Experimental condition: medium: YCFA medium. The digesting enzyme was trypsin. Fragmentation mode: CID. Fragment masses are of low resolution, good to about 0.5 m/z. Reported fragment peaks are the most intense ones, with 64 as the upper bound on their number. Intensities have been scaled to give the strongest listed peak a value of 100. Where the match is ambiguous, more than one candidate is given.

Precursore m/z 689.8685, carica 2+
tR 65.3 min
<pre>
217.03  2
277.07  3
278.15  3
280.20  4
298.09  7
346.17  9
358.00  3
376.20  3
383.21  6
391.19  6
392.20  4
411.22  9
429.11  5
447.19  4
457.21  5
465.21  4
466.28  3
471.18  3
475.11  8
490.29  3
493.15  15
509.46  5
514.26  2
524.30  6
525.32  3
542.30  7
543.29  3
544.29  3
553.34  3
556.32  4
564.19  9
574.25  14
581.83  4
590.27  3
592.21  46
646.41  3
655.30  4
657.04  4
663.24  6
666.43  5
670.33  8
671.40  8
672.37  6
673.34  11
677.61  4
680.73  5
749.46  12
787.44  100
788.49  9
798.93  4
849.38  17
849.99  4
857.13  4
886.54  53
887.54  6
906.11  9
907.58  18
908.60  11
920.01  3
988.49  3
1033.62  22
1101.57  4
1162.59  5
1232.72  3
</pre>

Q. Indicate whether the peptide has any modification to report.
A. The answer is no.

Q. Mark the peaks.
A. 217.03 b2; 278.15 y2; 346.17 b3; 391.19 y3; 465.21 a4; 475.11 b4-H2O; 490.29 y4; 493.15 b4; 564.19 a5; 574.25 b5-H2O; 581.83 y10^2; 592.21 b5; 670.33 y6-H2O; 671.40 y6-NH3; 673.34 b6-H2O; 787.44 y7; 788.49 y7 isotope; 886.54 y8; 887.54 y8 isotope; 988.49 b9; 1033.62 y9; 1101.57 b10; 1162.59 y10; 1232.72 b11

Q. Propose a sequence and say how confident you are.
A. TDEFVVPTVIMK, very high

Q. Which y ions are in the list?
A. y2, y3, y4, y7, y8, y9 and y10.